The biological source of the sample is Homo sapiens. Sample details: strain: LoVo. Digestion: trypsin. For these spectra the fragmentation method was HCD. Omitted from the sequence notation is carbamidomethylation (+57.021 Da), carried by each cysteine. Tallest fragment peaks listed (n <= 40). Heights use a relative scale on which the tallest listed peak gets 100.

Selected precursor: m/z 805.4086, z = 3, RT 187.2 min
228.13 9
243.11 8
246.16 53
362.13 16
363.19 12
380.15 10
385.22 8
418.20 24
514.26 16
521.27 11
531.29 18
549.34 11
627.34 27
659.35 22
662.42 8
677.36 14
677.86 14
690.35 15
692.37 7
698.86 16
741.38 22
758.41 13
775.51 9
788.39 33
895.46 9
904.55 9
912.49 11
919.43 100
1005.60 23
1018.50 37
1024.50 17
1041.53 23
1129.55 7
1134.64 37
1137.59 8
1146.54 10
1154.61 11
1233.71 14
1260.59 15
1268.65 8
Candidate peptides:
1) RIDEINK[+43.0058]ELNQVMEQLGDAR | 0.98
Modified residues: carbamylation on K7
Chemical formula: C99H168N32O36S
Intensity explained: 73%
Protein: Structural maintenance of chromosomes protein 1A (SMC1A, Q14683)
Species: Homo sapiens
Order taken from the database: I2-D3, G17-D18, A19-R20
Annotation:
| m/z | ion |
|---|---|
| 228.13 | internal-IN |
| 243.11 | internal-NQ |
| 246.16 | y2 |
| 385.22 | b3 |
| 418.20 | y4 |
| 514.26 | b4 |
| 521.27 | b8^2 |
| 531.29 | y5 |
| 627.34 | b5 |
| 659.35 | y6 |
| 690.35 | b11-NH3^2 |
| 698.86 | b11^2 |
| 741.38 | b6 |
| 788.39 | y7 |
| 895.46 | b7-NH3 |
| 912.49 | b7 |
| 919.43 | y8 |
| 1018.50 | y9 |
| 1024.50 | b8-NH3 |
| 1041.53 | b8 |
| 1129.55 | y19^2 |
| 1137.59 | b9-NH3 |
| 1146.54 | y10 |
| 1154.61 | b9 |
| 1260.59 | y11 |
| 1268.65 | b10 |